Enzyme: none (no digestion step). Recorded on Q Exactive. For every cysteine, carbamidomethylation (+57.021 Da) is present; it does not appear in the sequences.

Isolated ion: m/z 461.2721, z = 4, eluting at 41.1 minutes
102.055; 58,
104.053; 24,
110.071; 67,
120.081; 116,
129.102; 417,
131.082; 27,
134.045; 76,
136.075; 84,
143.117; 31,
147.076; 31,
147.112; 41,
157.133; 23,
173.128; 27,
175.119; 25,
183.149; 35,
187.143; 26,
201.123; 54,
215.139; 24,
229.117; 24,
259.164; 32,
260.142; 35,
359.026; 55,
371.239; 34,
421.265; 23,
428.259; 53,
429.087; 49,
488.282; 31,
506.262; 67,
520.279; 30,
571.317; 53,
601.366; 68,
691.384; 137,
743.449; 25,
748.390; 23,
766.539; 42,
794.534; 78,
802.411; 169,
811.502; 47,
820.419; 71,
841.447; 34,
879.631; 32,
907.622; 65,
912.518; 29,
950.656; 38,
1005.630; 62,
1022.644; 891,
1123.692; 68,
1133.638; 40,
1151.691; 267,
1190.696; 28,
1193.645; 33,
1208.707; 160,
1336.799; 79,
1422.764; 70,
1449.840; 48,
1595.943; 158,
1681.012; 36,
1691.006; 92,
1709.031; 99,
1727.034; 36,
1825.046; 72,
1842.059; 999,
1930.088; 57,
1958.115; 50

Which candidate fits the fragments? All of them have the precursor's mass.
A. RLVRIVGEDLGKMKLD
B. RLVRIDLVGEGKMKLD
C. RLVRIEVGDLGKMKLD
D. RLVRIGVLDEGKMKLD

It's D: RLVRIGVLDEGKMKLD. Totals of matched b and y ions: 9 for A, 10 for B, 8 for C and 12 for D.

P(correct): 0.99
Ion assignments:
- imm(E), 102.055
- imm(M), 104.053
- y1, 134.045
- y2-H2O, 229.117
- internal KM, 260.142
- y4, 506.262
- y6, 691.384
- a7, 766.539
- b7, 794.534
- y7-H2O, 802.411
- y7, 820.419
- b8, 907.622
- b9-NH3, 1005.630
- b9, 1022.644
- a10, 1123.692
- b10, 1151.691
- b11-H2O, 1190.696
- b11, 1208.707
- b12, 1336.799
- b13-H2O, 1449.840
- b14, 1595.943
- b15-H2O, 1691.006
- b15, 1709.031
- precursor, 1842.059